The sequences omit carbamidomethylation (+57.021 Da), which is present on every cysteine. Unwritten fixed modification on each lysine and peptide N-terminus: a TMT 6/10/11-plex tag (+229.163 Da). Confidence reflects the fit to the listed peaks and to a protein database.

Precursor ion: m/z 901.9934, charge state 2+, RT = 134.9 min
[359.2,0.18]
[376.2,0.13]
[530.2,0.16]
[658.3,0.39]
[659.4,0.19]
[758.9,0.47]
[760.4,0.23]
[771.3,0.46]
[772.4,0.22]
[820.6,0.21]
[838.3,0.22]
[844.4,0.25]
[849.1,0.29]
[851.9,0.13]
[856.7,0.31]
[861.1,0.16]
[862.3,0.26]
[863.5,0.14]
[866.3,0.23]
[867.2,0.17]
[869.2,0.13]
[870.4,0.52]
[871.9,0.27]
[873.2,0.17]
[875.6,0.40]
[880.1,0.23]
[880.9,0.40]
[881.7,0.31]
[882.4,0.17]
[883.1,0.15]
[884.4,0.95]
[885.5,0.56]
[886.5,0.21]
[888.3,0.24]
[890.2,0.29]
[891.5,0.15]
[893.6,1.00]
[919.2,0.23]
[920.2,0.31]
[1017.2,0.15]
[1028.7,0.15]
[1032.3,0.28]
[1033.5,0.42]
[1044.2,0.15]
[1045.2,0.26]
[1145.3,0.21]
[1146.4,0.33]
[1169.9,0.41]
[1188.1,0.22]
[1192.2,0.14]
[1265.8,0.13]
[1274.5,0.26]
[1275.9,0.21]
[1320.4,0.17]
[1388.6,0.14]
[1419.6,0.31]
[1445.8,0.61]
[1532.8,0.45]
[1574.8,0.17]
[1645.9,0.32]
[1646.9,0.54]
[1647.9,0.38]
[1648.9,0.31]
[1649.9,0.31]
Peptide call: EGNQLLCFQVLPR [near certain]
Modified residues: only the fixed ones
Chemical formula: C77[13C]4H132N21[15N]O22S
Theoretical neutral mass: 1801.9712 Da
Precursor error: +0.6 ppm
Cleavages seen: 5 of 12
Protein: Unhealthy ribosome biogenesis protein 2 homolog (URB2, Q14146)
Location: 318-330
Protein's organism: Homo sapiens
Measured neutral mass: 1801.972 Da
Fragment ions: b1 = 359.2 | b3 = 530.2 | b4 = 658.3 | b4 iso1 = 659.4 | b5 = 771.3 | b5 iso1 = 772.4 | b6-H2O = 866.3 | b6 = 884.4 | b6 iso1 = 885.5 | y7 = 919.2 | y8 = 1032.3

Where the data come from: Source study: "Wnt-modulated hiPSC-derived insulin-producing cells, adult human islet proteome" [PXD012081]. This sample is of Homo sapiens origin. Sample conditions: run type: fraction series; material: hiPSC-derived pancreatic endocrine cells and adult pancreatic islets (mixed in TMT pool); extract: basic pH reversed-phase peptide fraction. Digestion of the proteins employed trypsin. MS/MS on Orbitrap Fusion, fragmentation by CID. The fragment scans are low resolution (about ±0.5 m/z).